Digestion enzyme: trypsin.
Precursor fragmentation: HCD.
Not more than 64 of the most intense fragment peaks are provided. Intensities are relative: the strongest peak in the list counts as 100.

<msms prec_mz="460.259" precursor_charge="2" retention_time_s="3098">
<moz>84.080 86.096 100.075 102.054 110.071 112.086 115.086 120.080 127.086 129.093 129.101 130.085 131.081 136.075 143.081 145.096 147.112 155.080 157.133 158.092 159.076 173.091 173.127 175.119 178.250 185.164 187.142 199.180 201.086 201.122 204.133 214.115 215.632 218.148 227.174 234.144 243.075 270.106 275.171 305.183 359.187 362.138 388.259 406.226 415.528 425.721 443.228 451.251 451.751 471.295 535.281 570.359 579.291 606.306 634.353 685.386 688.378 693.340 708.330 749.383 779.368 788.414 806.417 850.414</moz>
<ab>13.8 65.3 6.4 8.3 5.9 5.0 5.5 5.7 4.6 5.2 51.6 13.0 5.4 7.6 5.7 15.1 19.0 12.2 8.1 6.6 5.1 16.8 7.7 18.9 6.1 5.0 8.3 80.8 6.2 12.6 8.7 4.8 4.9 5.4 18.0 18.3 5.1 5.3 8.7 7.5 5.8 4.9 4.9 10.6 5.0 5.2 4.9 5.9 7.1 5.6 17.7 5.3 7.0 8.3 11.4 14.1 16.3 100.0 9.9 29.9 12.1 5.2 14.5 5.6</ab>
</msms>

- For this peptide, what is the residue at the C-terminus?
  Lysine (K).

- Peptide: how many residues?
  9 residues long.

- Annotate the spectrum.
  [(84.08, "imm K-NH3"), (86.10, "imm L/I"), (102.05, "imm E"), (129.10, "y1-H2O"), (130.09, "y1-NH3"), (131.08, "int. SA-CO"), (145.10, "int. TA-CO"), (147.11, "y1"), (155.08, "int. TA-H2O"), (159.08, "int. SA"), (173.09, "int. TA"), (173.13, "int. LS-CO"), (199.18, "a2"), (201.09, "int. AE"), (201.12, "int. LS"), (227.17, "b2"), (234.14, "y2"), (305.18, "y3"), (406.23, "y4"), (451.25, "precursor-H2O++"), (451.75, "precursor-NH3++"), (535.28, "y5"), (606.31, "y6"), (693.34, "y7"), (788.41, "y8-H2O"), (806.42, "y8")]

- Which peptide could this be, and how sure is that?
  LLSAETASK
Match confidence: firm, 99%
Alternatives: none

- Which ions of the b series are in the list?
  b2.

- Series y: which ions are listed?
  y1, y2, y3, y4, y5, y6, y7 and y8.